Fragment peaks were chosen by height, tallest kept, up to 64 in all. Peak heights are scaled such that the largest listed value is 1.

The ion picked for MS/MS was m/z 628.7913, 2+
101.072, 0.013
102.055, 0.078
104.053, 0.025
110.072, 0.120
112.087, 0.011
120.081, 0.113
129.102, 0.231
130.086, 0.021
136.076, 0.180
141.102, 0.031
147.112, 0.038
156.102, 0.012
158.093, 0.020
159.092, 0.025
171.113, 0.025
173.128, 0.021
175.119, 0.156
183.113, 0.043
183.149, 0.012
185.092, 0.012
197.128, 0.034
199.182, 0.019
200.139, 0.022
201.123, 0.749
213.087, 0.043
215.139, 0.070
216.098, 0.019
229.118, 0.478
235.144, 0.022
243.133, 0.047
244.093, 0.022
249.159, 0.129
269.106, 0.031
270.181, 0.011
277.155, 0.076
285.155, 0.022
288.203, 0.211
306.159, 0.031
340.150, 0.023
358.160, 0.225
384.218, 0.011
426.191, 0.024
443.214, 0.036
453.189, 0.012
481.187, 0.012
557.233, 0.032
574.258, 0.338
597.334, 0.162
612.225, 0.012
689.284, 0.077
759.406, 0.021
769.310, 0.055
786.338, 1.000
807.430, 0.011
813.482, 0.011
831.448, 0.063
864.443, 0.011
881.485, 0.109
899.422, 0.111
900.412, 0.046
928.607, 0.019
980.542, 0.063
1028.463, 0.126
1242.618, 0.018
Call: DLELPDMHMR, probability 0.99
Mods: none
Formula: C52H85N15O17S2
Intensity explained: 67%
Bonds covered: 8 of 9
Observed mass: 1255.568 Da
Fragment annotation:
101.072, 0.013 = ?
102.055, 0.078 = imm E
104.053, 0.025 = imm M
110.072, 0.120 = imm H
112.087, 0.011 = imm R-NH3
120.081, 0.113 = ?
129.102, 0.231 = ?
130.086, 0.021 = ?
136.076, 0.180 = ?
141.102, 0.031 = ?
147.112, 0.038 = ?
156.102, 0.012 = ?
158.093, 0.020 = y1-NH3
159.092, 0.025 = ?
171.113, 0.025 = ?
173.128, 0.021 = ?
175.119, 0.156 = y1
183.113, 0.043 = ?
183.149, 0.012 = ?
185.092, 0.012 = internal-PD-CO
197.128, 0.034 = ?
199.182, 0.019 = ?
200.139, 0.022 = ?
201.123, 0.749 = a2
213.087, 0.043 = internal-PD
215.139, 0.070 = internal-LE-CO
216.098, 0.019 = ?
229.118, 0.478 = b2
235.144, 0.022 = ?
243.133, 0.047 = internal-LE
244.093, 0.022 = ?
249.159, 0.129 = ?
269.106, 0.031 = internal-MH
270.181, 0.011 = ?
277.155, 0.076 = ?
285.155, 0.022 = ?
288.203, 0.211 = ?
306.159, 0.031 = y2
340.150, 0.023 = b3-H2O
358.160, 0.225 = b3
384.218, 0.011 = ?
426.191, 0.024 = y3-NH3
443.214, 0.036 = y3
453.189, 0.012 = ?
481.187, 0.012 = internal-PDMH
557.233, 0.032 = y4-NH3
574.258, 0.338 = y4
597.334, 0.162 = ?
612.225, 0.012 = internal-PDMHM
689.284, 0.077 = y5
759.406, 0.021 = ?
769.310, 0.055 = y6-NH3
786.338, 1.000 = y6
807.430, 0.011 = ?
813.482, 0.011 = ?
831.448, 0.063 = ?
864.443, 0.011 = ?
881.485, 0.109 = ?
899.422, 0.111 = y7
900.412, 0.046 = ?
928.607, 0.019 = ?
980.542, 0.063 = ?
1028.463, 0.126 = y8
1242.618, 0.018 = ?

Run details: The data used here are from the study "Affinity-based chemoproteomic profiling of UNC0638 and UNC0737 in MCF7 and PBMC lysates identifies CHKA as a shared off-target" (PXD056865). The sample is from Homo sapiens. Affinity-based chemoproteomics was used to find protein targets of the G9a/GLP inhibitor UNC0638 and its inactive control UNC0737. A biotinylated UNC0638 analogue on streptavidin beads enriched binders from MCF7 or PBMC lysates pre-incubated with DMSO, UNC0638 or UNC0737 as competitors. The digestion used trypsin. These spectra were measured on Q Exactive. Charge deconvolution was applied to those fragments whose charge was readable.